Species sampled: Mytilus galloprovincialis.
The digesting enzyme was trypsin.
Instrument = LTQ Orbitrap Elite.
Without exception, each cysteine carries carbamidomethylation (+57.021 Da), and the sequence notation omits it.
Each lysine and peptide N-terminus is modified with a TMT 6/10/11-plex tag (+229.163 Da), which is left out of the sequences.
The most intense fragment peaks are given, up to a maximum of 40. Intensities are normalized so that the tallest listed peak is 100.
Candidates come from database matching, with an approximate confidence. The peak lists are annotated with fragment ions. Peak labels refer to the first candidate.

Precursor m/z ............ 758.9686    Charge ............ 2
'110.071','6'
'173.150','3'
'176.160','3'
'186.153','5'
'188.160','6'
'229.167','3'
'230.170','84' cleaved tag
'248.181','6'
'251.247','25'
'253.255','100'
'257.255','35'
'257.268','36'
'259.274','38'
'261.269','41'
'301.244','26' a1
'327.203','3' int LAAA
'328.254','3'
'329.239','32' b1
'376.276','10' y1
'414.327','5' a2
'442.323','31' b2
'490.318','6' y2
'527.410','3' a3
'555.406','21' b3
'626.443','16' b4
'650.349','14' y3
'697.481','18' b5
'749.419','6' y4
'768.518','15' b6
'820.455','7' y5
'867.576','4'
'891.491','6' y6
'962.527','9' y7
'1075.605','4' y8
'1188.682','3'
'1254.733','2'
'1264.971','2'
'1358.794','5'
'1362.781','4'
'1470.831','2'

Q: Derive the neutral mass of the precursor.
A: Subtract 1.00728 from the m/z and multiply the result by 2: 1515.923 Da.

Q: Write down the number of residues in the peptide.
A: The peptide is 10 residues long.

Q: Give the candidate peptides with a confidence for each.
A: VLLAAAVCNK - almost certain